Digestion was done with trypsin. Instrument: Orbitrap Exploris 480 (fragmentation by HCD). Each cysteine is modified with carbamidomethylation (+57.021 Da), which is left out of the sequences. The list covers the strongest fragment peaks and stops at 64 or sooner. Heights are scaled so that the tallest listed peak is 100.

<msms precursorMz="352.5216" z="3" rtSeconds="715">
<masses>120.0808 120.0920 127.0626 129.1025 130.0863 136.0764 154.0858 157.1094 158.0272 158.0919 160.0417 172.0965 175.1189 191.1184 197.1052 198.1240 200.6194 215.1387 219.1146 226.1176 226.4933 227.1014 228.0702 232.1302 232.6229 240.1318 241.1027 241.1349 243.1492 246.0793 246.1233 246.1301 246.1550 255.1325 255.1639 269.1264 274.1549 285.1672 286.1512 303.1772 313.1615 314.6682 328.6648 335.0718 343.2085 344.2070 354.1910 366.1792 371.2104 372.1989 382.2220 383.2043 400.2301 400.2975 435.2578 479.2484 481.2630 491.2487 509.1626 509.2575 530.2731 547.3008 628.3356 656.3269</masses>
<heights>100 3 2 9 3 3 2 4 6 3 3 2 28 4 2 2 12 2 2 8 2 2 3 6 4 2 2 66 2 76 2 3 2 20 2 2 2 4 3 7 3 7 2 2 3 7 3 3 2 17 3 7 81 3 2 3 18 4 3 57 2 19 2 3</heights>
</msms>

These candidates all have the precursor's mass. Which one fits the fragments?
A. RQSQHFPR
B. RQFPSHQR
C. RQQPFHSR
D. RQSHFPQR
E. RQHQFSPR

Candidate D, RQSHFPQR. Counting the matched b and y ions gives 3 for A, 3 for B, 2 for C, 12 for D and 2 for E.

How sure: 99%
Explained peaks:
120.08	immonium F
157.11	y1-H2O
158.09	y1-NH3
175.12	y1
198.12	internal-PQ-CO
200.62	y3²⁺
226.12	internal-PQ
246.13	b4-H2O²⁺
255.13	b4²⁺
274.15	y4²⁺
285.17	b2
286.15	y2-NH3
303.18	y2
328.66	b5²⁺
344.21	a3
354.19	b3-H2O
372.20	b3
382.22	y3-H2O
383.20	y3-NH3
400.23	y3
481.26	a4
491.25	b4-H2O
509.26	b4
530.27	y4-NH3
547.30	y4
628.34	a5
656.33	b5